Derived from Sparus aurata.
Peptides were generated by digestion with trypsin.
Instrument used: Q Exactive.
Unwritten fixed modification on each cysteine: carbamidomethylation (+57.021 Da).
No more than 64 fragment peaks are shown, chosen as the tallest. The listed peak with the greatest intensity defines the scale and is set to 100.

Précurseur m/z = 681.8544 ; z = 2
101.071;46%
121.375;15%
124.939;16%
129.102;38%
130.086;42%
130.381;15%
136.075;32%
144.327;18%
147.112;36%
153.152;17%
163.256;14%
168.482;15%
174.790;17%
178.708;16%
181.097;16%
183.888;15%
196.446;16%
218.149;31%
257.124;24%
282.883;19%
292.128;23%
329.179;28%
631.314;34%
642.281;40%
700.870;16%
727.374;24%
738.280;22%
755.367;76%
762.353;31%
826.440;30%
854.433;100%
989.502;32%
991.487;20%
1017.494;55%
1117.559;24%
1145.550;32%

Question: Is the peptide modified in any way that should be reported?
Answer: Yes, the peptide is modified: acetylation on the N-terminus.

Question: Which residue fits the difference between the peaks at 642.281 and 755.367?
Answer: The separation is 113.086, consistent with leucine or isoleucine (L/I) at residue mass 113.084.

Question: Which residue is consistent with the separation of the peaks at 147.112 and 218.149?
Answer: The gap is 71.037, which matches alanine (A), residue mass 71.037.

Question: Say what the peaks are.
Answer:
854.433  b7
755.367  b6
1017.494  b8
101.071  imm(Q)
130.086  y1-17
642.281  b5
129.102  y1-18
147.112  y1
136.075  imm(Y)
989.502  a8
1145.550  b9
218.149  y2
826.440  a7
329.179  y3-17
727.374  a6
1117.559  a9
292.128  YQ internal

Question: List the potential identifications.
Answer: [Acetyl]-AERENLVYQAK 99%

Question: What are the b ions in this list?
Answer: b5, b6, b7, b8 and b9.

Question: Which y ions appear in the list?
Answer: y1 and y2.